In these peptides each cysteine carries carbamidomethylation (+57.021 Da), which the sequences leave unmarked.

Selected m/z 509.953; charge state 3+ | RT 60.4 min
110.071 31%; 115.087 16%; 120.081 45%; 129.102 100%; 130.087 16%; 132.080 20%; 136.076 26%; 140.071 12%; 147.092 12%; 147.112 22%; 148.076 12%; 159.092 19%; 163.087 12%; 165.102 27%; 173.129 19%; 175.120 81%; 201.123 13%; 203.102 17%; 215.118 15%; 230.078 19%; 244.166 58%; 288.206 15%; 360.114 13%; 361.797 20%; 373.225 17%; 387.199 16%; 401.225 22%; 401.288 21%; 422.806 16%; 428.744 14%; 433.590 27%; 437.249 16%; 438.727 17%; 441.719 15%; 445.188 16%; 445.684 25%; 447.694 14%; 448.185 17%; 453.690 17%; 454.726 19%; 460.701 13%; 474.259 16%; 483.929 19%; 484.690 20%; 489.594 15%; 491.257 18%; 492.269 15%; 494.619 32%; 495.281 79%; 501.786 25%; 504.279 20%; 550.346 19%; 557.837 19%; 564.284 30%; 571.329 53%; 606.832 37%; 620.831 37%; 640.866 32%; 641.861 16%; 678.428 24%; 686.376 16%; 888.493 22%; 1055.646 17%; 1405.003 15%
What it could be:
1. TERPRPNT[+27.9949]FIIR (very weak, 35%)
2. none of these (moderate, 65%)
Assignments: 120.081 -> imm(F) | 175.120 -> y1 | 203.102 -> a2 | 288.206 -> y2 | 387.199 -> b3 | 401.288 -> y3 | 504.279 -> prec-NH3(3+) | 564.284 -> b9(2+) | 571.329 -> y9(2+) | 620.831 -> b10(2+) | 640.866 -> y10-NH3(2+) | 888.493 -> y7

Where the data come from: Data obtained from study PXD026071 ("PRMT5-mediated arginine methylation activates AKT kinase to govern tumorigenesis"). Organism of origin: Homo sapiens. The sample: strain: HEK293T; material: cells; genotype: HA-AKT1 overexpression; time: 48 h post transfection; extract: HA immunoprecipitation, AKT1 gel band. Proteolysis: trypsin. Instrument: Orbitrap Fusion Lumos, HCD.